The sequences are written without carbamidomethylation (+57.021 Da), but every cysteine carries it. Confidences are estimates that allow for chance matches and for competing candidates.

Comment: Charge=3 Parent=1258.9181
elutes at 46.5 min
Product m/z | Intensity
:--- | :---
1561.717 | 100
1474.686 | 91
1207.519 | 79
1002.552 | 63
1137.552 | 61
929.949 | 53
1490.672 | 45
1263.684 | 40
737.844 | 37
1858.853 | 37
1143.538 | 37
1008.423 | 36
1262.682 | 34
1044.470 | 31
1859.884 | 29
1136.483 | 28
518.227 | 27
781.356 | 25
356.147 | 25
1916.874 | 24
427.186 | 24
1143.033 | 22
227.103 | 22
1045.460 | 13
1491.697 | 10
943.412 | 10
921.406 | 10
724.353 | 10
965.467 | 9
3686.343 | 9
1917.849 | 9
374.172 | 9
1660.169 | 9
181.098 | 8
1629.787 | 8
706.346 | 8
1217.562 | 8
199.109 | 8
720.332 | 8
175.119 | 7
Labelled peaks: 175.119 y1; 921.406 y8; 1008.423 y9; 1136.483 y10; 1207.519 y11; 1474.686 y14; 737.844 y14(2+); 1561.717 y15; 781.356 y15(2+); 1858.853 y18; 929.949 y18(2+); 965.467 y19(2+); 1143.033 y22(2+); 518.227 b5; 943.412 b9; 1044.470 b10; 1490.672 b14; 1916.874 b18; 181.098 int(TP-H2O); 199.109 int(TP); 227.103 int(PE); 356.147 int(PEE); 374.172 int(PEF); 427.186 int(PEEA); 1143.538 y22(2+)+i
Peptide call: GSPEFPAQETPTTFPEEAPTVSPAVAQSNSSEEEAR, 90%
Modifications: none
Elemental formula: C161H244N42O63
Precursor error: +3.8 ppm
Source protein: Protein PRRC2B (PRRC2B, Q5JSZ5)
Residues: 574-609
Order not shown by the fragments: G1-F5, P6-E9, P11-F14, P15-E17, P19-V21, P23-V25, N29-A35

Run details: The biological material was derived from Homo sapiens. The proteins were cleaved with trypsin. Which fragmentation method? HCD.